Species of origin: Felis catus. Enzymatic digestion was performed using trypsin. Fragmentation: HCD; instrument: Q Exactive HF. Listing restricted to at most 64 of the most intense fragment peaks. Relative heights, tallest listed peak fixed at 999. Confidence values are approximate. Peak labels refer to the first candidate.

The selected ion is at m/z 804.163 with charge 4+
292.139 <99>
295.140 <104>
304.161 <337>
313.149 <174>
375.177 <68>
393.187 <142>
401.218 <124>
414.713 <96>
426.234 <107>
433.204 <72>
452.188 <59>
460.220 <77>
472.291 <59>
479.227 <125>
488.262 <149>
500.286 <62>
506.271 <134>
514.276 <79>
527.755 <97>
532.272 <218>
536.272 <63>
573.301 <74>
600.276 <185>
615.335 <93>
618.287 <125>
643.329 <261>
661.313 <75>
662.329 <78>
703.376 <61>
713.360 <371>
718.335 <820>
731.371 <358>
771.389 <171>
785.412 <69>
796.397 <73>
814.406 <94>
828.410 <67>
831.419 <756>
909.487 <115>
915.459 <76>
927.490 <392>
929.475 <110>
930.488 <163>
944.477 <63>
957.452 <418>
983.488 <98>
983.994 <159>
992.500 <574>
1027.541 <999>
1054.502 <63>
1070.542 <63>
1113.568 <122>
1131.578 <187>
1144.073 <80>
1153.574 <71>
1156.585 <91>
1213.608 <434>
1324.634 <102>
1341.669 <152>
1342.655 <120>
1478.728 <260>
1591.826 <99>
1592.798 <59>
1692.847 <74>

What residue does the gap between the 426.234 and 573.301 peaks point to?
The gap equals 147.067 and corresponds to phenylalanine (F), which has a residue mass of 147.068.

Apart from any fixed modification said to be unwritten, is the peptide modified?
No.

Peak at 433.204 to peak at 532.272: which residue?
The step is 99.068; valine (V) has residue mass 99.068 and matches it.

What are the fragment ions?
y(2) +ER: 304.16
y(3) +E: 433.20
y(4) +V: 532.27
y(5) +E: 661.31
y(6) +G: 718.34
y(7) +L: 831.42
y(8) +V: 930.49
y(9) +P: 1027.54
y(9)^2+: 514.28
y(10) +E: 1156.59
y(11) +G: 1213.61
y(12) +Q: 1341.67
y(13) +H: 1478.73
y(14)^2+ +L: 796.40
y(15) +T: 1692.85
y(16)^2+ +H: 915.46
y(18)^2+ +PG: 992.50
y(20)^2+ +GV: 1070.54
y(21)^2+ +F: 1144.07
b(4): 426.23
b(5) +F: 573.30
b(7) +GT: 731.37
b(9) +PV: 927.49
b(11) +FG: 1131.58
y(12)-17: 1324.63
y(12)-18^2+: 662.33
y(18)-18^2+: 983.49
y(18)-17^2+: 983.99
b(7)-18: 713.36
b(9)-18: 909.49
b(11)-18: 1113.57
a(7): 703.38
int PGH: 292.14
int PSQ-18: 295.14
int PSQ: 313.15
int PGHT: 393.19
int PVFG: 401.22
int HQGE: 452.19
int PSQF: 460.22
int PVFGV: 500.29
int PGHTL: 506.27
int PSQFGT: 618.29
int PGHTLH: 643.33

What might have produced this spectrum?
1. LPSQFGTPVFGVPGHTLHQGEPVLGEVEER 98%

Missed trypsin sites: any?
It has none.

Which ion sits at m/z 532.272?
The m/z 532.272 peak is y(4), meaning the last 4 residues (VEER), charge 1+.

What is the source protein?
Microtubule associated protein 1A (MAP1A, A0ABI7Z5R3), residues 1192 to 1221.